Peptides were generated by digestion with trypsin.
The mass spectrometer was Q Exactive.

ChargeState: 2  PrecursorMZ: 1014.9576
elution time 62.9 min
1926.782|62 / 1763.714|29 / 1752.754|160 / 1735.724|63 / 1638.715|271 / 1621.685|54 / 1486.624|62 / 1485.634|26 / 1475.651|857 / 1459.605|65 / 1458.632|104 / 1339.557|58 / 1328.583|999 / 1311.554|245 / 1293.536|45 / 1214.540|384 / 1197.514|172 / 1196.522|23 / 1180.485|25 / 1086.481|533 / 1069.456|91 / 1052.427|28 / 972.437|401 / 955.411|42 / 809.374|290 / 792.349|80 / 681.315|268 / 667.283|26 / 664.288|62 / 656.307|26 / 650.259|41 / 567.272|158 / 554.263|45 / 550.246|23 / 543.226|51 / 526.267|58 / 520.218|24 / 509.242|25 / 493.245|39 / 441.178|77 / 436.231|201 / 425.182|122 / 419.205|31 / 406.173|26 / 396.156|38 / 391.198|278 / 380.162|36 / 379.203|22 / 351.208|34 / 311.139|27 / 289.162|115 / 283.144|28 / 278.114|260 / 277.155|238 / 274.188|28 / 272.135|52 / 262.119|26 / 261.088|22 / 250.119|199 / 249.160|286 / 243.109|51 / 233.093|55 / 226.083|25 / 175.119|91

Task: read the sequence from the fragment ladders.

The neutral mass is 2027.901 Da for the 2+ precursor at m/z 1014.9576.

The y ions, taken from the C-terminus, build up from water plus a proton (19.018):
y1 175.119: +156.101 = R
y2 289.162: +114.043 = N
y3 436.231: +147.069 = F
y4 567.272: +131.041 = M
y5 681.315: +114.043 = N
y6 809.374: +128.059 = Q
y7 972.437: +163.063 = Y
y8 1086.481: +114.044 = N
y9 1214.540: +128.059 = Q
y10 1328.583: +114.043 = N
y11 1475.651: +147.068 = F
y12 1638.715: +163.064 = Y
y13 1752.754: +114.039 = N
Step from the last y ion to MH+: 276.15 = a gap (could be L/I + Y, in either order)

Series: b; read from: N-terminus; start: a proton (1.007):
b2 277.155: +276.148 = a gap (could be L/I + Y, in either order)
b3 391.198: +114.043 = N
b4 554.263: +163.065 = Y

These singly charged ions give only part of the sequence: <gap 276.148>NYFNQNYQNMFNR.

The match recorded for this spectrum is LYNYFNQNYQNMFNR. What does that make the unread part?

Gap 276.148 -> LY (276.147)
Its calculated mass is 2027.895 Da, and the precursor gives 2027.901.

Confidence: confident
Annotated peaks:
| m/z | ion |
|---|---|
| 175.119 | y1 |
| 289.162 | y2 |
| 436.231 | y3 |
| 567.272 | y4 |
| 681.315 | y5 |
| 809.374 | y6 |
| 972.437 | y7 |
| 1086.481 | y8 |
| 1214.540 | y9 |
| 1328.583 | y10 |
| 1475.651 | y11 |
| 1638.715 | y12 |
| 1752.754 | y13 |
| 277.155 | b2 |
| 391.198 | b3 |
| 554.263 | b4 |
| 272.135 | y2-17 |
| 419.205 | y3-17 |
| 550.246 | y4-17 |
| 664.288 | y5-17 |
| 792.349 | y6-17 |
| 955.411 | y7-17 |
| 1069.456 | y8-17 |
| 1197.514 | y9-17 |
| 1311.554 | y10-17 |
| 1458.632 | y11-17 |
| 1621.685 | y12-17 |
| 1735.724 | y13-17 |
| 249.160 | a2 |
| 526.267 | a4 |
| 243.109 | internal NQ |
| 250.119 | internal YN-28 |
| 262.119 | internal FN |
| 278.114 | internal YN |
| 283.144 | internal YF-28 |
| 311.139 | internal YF |
| 406.173 | internal QNY |
| 425.182 | internal NYF |
| 441.178 | internal YNY |
| 520.218 | internal NQNY |